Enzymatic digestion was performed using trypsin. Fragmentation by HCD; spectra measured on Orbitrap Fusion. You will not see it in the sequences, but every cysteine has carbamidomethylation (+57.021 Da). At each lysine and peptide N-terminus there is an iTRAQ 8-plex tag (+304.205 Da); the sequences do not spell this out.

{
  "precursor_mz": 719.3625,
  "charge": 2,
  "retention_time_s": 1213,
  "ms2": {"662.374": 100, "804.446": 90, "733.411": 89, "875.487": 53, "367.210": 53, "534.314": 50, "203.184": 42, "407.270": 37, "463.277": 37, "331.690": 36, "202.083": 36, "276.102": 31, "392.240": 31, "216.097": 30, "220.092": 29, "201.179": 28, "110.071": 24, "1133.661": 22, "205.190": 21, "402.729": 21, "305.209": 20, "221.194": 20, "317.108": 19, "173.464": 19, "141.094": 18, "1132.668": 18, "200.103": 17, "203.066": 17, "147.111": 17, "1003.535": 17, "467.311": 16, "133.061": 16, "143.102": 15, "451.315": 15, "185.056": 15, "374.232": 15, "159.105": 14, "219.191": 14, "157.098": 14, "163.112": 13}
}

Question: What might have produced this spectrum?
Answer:
- SAAQAAAQTNSN 0.99

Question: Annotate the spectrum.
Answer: 133.061 (y1); 200.103 (int. AQ); 202.083 (y2-H2O); 203.066 (y2-NH3); 216.097 (int. TN); 220.092 (y2); 305.209 (whole tag); 317.108 (y3-NH3); 392.240 (b1); 463.277 (b2); 534.314 (b3); 662.374 (b4); 733.411 (b5); 804.446 (b6); 875.487 (b7); 1003.535 (b8)

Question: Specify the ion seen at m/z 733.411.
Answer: The signal at m/z 733.411 is annotated b5: the first 5 residues (SAAQA), charge 1+.

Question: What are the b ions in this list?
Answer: b1, b2, b3, b4, b5, b6, b7 and b8.

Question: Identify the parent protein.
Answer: SERPINE1 mRNA binding protein 1 (SERBP1, A0A0B8RT83), residues 53 to 64.

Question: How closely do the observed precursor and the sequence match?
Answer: The calculated m/z comes out at 719.3654, for an error of -4.0 ppm.